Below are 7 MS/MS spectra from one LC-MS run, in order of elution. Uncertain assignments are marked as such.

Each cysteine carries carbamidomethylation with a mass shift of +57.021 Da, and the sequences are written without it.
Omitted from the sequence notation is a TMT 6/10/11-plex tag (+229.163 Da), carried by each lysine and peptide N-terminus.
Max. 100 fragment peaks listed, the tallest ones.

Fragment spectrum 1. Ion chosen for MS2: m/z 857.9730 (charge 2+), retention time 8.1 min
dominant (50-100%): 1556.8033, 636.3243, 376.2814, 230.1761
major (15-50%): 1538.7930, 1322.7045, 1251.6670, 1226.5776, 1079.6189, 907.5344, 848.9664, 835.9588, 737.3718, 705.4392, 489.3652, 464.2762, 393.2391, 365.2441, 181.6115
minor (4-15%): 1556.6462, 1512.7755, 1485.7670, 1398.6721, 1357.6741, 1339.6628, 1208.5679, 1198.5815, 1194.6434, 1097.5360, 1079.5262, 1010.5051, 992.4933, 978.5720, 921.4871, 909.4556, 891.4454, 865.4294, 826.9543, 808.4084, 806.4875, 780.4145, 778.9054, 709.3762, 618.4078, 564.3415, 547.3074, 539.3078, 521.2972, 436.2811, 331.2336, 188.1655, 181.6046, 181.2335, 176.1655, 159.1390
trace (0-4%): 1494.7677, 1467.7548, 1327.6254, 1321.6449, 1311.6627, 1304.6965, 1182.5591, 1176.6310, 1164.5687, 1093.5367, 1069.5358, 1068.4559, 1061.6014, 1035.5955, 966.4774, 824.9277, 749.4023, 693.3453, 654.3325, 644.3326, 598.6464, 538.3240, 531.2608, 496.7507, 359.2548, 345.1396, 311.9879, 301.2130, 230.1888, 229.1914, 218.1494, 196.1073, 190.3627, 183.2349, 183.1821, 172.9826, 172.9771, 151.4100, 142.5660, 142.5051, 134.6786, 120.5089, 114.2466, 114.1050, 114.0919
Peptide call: unidentified

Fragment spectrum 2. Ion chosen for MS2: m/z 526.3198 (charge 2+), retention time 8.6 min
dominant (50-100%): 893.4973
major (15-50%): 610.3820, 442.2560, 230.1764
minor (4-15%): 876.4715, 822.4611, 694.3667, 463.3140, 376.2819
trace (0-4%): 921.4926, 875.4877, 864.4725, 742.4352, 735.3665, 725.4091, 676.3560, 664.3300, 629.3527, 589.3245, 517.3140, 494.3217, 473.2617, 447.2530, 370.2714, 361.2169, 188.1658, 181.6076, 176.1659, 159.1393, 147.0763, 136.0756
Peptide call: not identified

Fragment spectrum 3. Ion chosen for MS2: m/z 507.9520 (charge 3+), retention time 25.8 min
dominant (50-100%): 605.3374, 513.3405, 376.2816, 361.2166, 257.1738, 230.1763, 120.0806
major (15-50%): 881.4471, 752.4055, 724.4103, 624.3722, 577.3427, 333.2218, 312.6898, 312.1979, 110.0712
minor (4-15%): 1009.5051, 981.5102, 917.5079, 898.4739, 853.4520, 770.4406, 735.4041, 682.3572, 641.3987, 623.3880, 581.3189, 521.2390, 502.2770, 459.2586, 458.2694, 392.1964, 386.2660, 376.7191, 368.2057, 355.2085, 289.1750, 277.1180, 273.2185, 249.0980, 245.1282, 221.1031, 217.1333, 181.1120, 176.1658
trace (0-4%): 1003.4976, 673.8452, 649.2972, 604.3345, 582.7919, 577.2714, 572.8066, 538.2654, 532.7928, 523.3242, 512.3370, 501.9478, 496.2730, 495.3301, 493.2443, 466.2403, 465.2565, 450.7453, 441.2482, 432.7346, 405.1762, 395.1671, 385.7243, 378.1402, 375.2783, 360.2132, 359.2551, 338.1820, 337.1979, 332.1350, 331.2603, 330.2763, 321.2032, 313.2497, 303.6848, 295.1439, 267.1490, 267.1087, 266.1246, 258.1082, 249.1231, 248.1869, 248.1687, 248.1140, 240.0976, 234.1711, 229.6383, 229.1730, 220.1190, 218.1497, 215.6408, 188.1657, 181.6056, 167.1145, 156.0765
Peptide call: no reliable match

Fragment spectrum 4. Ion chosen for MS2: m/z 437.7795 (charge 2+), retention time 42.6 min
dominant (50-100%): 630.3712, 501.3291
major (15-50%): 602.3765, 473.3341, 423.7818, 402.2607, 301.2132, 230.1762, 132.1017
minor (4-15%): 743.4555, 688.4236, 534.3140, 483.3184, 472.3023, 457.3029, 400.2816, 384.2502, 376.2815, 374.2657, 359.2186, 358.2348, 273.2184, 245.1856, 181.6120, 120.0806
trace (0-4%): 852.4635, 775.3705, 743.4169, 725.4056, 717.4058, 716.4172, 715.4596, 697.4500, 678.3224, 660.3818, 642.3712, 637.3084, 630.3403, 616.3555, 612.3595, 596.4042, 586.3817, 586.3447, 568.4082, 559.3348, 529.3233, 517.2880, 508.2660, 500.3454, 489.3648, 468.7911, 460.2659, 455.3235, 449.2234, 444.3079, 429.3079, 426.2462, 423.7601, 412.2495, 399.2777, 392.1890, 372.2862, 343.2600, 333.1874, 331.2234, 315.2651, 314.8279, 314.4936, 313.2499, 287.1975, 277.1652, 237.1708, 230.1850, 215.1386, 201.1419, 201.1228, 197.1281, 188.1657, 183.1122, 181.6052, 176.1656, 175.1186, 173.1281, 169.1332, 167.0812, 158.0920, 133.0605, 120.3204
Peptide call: not identified

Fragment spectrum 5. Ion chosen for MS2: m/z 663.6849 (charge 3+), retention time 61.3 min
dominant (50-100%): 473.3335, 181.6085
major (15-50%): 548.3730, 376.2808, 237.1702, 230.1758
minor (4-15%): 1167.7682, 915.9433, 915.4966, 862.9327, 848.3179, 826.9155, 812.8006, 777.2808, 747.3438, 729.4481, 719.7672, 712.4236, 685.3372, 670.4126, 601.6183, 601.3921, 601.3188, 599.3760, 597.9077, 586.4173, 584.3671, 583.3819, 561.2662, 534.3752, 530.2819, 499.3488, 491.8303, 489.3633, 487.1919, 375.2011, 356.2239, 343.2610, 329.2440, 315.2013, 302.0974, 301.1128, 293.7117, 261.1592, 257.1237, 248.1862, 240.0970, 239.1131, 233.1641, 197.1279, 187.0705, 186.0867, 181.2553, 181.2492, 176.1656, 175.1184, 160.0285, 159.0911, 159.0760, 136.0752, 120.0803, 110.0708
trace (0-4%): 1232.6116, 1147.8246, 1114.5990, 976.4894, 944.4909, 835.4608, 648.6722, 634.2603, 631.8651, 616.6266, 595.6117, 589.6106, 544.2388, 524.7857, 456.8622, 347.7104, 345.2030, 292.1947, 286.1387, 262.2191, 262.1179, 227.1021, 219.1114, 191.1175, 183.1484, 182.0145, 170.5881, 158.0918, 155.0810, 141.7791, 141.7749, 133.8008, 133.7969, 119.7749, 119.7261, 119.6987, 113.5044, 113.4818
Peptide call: not identified

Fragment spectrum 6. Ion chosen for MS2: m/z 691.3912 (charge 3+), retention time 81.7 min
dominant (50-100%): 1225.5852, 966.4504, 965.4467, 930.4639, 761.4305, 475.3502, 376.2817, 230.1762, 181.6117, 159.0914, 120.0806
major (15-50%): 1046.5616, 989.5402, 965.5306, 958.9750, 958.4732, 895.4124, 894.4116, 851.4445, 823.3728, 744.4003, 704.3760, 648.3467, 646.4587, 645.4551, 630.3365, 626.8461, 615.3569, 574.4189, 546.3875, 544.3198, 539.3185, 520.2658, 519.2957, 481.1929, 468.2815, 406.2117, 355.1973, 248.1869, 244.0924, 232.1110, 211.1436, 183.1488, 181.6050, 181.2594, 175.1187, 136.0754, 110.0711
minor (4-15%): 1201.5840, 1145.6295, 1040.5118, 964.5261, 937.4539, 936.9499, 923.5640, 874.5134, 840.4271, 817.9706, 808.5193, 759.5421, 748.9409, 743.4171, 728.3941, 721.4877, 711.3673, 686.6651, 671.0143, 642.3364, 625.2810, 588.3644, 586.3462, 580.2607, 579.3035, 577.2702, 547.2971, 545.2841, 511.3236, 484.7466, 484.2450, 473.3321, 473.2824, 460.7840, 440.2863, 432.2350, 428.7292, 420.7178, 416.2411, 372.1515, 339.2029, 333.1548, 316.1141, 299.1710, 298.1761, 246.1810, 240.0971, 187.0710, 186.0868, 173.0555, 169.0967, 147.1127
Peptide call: no confident match

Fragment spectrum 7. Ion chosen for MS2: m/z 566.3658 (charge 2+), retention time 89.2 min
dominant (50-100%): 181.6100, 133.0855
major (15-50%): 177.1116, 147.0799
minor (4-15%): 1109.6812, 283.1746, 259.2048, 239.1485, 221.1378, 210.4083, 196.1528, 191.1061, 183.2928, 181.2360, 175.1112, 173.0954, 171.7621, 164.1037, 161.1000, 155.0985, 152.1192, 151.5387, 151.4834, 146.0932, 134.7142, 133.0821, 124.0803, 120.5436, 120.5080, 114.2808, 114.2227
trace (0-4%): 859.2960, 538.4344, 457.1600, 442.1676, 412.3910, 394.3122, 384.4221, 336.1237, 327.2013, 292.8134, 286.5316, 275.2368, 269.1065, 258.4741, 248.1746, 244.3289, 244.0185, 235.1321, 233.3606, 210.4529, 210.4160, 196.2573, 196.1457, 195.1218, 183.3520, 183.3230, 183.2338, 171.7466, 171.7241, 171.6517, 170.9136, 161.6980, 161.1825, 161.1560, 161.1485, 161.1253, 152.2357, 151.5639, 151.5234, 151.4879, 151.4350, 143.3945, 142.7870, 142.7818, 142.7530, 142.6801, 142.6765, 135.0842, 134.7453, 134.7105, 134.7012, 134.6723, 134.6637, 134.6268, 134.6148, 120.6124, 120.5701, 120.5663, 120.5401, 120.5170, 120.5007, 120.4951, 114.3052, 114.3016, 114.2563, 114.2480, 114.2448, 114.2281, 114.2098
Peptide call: none found

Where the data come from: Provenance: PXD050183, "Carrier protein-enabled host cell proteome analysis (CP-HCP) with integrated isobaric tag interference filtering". The sample analysed here came from Escherichia coli. Sample details: strain: DH5-alpha; material: cell lysate digest; medium: LB broth. The protease used was trypsin. The instrument in this experiment was Orbitrap Fusion; ions were fragmented by HCD.